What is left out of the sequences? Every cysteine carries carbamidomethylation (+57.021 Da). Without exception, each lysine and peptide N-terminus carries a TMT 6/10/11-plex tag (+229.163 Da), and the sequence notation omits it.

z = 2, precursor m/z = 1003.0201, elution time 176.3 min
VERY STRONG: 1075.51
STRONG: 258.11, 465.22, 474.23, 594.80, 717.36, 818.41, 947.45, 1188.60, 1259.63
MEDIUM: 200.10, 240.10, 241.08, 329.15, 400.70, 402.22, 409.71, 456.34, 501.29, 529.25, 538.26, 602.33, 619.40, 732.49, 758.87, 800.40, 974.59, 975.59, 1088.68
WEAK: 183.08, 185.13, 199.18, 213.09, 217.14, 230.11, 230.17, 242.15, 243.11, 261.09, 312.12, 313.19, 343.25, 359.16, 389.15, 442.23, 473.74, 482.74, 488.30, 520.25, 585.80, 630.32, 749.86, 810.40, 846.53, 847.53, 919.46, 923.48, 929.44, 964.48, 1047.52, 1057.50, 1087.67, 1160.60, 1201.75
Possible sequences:
1. GDVTDTEQLAQEMLII	0.99
Chemical formula: C83[13C]4H146N19[15N]O31S
Calculated monoisotopic mass: 2004.0288 Da
Explained intensity: 46%
Cleavages seen: 9 of 15
Protein's organism: Homo sapiens
Termini: one end was not made by the enzyme
Stretches of unproven order: G1-D2, Q11-I16
Interpreted peaks:
230.17 cleaved tag
313.19 internal-QLA
329.15 internal-AQE
359.16 internal-TEQ
389.15 internal-QEM
402.22 b2
442.23 internal-EQLA
501.29 b3
602.33 b4
717.36 b5
800.40 b6-H2O
818.41 b6
919.46 a7
929.44 b7-H2O
947.45 b7
1047.52 a8
1057.50 b8-H2O
1075.51 b8
1160.60 a9
1188.60 b9
1259.63 b10

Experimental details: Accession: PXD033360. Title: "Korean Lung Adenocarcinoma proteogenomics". Species of origin: Homo sapiens. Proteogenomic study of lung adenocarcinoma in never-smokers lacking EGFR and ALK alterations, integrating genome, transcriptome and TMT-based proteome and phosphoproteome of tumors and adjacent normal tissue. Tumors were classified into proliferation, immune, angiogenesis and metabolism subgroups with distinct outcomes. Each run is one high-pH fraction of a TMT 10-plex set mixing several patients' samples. The sample: material: lung tissue; clinical group: never-smoker lung adenocarcinoma without EGFR or ALK alteration; extract: tryptic peptides, high-pH reversed-phase fraction, global proteome; fraction: 12. The protease here was trypsin. Setup: Q Exactive, HCD.